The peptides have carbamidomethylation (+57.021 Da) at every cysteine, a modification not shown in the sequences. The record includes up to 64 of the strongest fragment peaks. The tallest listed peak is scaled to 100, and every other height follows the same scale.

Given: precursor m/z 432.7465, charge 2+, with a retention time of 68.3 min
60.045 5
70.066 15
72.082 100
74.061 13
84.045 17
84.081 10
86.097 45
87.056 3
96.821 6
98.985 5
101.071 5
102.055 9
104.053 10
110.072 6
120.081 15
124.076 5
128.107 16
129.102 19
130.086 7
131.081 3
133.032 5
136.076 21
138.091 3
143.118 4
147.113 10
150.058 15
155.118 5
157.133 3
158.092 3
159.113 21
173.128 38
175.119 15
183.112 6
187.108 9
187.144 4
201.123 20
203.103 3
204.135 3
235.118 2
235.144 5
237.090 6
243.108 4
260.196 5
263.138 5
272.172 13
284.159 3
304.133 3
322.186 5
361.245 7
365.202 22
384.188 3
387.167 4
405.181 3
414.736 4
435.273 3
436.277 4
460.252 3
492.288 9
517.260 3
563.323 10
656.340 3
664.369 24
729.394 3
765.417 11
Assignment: VTTAMTLK, 99%
Formula: C37H69N9O12S
Theoretical neutral mass: 863.4786 Da
Precursor mass error: -0.2 ppm
Share of listed intensity explained: 53%
Bonds covered: 7 of 7
Observed mass: 863.478 Da
Termini: one end was not made by the enzyme
Order taken from the database: none
Ions assigned: 72.082 (imm. V), 86.097 (imm. L/I), 173.128 (a2), 664.369 (y6), 201.123 (b2), 129.102 (y1-H2O), 74.061 (imm. T), 765.417 (y7), 563.323 (y5), 147.113 (y1), 84.081 (imm. K-NH3), 104.053 (imm. M), 492.288 (y4), 361.245 (y3), 130.086 (y1-NH3), 183.112 (b2-H2O), 260.196 (y2), 284.159 (b3-H2O), 405.181 (int. TTAM), 203.103 (int. TT), 304.133 (int. TAM)

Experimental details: Experimental condition: organism: Synechococcus; treatment: uninfected. Digestion: trypsin. Fragmentation was carried out by HCD, with Q Exactive as the instrument.